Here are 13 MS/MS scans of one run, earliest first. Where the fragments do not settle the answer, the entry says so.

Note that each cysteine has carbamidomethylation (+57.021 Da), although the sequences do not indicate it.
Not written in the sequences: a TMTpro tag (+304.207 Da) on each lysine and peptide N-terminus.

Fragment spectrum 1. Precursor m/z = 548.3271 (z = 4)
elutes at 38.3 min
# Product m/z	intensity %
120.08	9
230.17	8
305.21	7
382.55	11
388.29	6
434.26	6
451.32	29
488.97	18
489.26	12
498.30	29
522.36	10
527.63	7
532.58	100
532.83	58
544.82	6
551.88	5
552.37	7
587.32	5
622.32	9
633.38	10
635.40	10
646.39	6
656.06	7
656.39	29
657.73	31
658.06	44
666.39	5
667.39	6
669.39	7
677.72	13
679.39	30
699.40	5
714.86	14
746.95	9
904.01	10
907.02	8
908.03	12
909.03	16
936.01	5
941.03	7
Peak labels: no assignments
Suggested sequence: no reliable match

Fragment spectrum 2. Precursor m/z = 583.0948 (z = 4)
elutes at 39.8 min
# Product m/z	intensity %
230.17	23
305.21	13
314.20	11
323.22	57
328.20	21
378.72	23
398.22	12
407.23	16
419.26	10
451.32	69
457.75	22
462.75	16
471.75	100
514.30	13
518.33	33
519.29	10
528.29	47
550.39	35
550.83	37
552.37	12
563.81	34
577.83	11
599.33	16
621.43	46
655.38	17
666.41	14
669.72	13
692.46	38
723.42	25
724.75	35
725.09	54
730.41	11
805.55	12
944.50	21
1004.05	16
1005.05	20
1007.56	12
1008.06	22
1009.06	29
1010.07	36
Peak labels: y1 +K at 451.32 | intact tag at 305.21
Suggested sequence: DVIYPYVYEKK (prob. 0.35)

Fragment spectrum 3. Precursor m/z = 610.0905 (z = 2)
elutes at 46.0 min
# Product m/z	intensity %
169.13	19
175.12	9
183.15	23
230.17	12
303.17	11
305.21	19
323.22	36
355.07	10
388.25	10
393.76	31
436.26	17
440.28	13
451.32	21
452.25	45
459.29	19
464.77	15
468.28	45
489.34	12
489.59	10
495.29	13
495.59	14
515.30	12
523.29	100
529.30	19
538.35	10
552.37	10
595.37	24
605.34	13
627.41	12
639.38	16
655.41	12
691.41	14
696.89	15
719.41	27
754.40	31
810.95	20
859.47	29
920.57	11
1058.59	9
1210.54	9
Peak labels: no assignments
Suggested sequence: unidentified

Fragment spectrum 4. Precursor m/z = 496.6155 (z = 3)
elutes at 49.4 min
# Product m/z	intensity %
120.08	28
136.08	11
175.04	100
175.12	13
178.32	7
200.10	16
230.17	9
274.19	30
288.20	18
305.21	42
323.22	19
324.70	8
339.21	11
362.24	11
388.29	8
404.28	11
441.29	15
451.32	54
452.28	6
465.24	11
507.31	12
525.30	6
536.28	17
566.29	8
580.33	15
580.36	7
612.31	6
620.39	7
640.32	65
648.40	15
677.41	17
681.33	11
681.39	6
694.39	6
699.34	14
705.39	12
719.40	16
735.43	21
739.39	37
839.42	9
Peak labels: no assignments
Suggested sequence: no reliable match

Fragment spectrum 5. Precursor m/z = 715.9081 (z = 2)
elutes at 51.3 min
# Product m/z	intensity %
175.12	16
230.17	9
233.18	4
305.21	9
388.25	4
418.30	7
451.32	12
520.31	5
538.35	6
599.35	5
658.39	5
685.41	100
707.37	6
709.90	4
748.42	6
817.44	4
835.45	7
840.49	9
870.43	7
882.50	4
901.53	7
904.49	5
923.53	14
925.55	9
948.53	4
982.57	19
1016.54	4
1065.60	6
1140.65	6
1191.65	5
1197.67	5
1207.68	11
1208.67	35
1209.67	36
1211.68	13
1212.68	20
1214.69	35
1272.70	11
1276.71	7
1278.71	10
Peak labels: no assignments
Suggested sequence: none found

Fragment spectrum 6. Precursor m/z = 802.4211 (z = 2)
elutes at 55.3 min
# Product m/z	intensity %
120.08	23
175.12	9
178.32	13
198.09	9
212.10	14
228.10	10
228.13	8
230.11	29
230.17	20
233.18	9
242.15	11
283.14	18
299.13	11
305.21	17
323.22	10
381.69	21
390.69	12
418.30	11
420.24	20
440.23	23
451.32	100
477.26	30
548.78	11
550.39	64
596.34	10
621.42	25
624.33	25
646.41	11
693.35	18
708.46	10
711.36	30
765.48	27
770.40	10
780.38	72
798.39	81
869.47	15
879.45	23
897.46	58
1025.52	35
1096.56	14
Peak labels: no assignments
Suggested sequence: no confident match

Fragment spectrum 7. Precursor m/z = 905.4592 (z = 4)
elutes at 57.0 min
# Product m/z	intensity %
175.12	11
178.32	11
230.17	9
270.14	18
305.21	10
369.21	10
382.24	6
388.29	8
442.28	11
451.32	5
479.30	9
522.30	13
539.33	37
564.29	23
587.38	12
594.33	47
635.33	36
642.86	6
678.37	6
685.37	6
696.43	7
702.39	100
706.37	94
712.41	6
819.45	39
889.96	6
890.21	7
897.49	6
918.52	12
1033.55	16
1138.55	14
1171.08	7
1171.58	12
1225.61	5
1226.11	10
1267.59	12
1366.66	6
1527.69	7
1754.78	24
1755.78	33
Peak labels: no assignments
Suggested sequence: unidentified

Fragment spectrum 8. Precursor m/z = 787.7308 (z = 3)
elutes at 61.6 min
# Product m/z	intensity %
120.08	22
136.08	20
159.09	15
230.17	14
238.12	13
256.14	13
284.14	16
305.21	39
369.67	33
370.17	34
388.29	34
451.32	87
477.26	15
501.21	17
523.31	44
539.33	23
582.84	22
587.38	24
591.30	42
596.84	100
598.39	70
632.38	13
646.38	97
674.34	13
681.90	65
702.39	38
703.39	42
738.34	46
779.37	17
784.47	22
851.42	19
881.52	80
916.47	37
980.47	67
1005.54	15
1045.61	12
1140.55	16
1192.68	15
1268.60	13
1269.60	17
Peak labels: no assignments
Suggested sequence: not identified

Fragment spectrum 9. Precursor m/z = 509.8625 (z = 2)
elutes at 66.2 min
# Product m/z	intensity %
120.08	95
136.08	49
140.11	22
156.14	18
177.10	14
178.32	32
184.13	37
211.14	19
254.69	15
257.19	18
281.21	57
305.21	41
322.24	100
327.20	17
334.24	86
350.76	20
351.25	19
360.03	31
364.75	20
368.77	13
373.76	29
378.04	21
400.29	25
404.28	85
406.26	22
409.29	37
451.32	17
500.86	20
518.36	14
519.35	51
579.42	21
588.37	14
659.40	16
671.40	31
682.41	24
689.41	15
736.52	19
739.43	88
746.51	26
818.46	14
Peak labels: no assignments
Suggested sequence: no peptide assigned

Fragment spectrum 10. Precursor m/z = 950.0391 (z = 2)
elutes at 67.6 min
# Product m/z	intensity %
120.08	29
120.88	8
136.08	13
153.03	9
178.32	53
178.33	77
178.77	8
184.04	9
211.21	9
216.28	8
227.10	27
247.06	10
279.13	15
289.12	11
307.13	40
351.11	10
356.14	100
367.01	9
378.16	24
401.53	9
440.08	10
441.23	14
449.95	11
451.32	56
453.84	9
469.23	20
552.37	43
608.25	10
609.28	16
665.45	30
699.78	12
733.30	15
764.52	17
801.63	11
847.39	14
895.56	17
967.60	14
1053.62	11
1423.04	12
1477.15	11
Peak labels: no assignments
Suggested sequence: none found

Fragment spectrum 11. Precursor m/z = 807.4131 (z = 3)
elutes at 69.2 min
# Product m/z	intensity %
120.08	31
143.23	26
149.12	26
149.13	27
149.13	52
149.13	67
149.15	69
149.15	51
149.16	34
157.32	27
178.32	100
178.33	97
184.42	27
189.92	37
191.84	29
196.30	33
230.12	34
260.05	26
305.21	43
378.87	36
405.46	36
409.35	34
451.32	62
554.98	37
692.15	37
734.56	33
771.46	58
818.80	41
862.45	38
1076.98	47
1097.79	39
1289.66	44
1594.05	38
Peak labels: no assignments
Suggested sequence: no reliable match

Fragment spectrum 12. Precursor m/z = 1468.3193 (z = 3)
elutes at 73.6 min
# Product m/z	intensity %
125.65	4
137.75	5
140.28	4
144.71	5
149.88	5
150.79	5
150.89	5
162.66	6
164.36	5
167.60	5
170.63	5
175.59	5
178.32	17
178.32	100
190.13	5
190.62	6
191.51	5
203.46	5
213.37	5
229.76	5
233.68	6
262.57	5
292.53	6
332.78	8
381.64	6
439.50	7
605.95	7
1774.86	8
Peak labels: no assignments
Suggested sequence: no reliable match

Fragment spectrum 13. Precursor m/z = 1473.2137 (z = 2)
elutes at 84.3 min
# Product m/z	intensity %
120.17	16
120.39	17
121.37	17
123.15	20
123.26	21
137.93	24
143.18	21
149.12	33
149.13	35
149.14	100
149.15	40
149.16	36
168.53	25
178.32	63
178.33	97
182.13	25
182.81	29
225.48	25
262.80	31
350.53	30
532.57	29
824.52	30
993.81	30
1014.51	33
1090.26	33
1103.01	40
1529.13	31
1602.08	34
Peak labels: no assignments
Suggested sequence: none found

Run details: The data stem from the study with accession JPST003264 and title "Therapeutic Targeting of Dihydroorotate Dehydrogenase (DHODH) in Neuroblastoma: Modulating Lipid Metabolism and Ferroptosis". Species: Homo sapiens. Sample details: strain: SK-N-BE(2)C; material: cells; medium: DMEM with 10% fetal bovine serum; mixed conditions: Regorafenib vs DMSO vehicle, DHODH shRNA knockdown vs LacZ control; fraction: fraction 7. Protease used: trypsin. The spectra come from Orbitrap Fusion Lumos, and fragmentation was by HCD.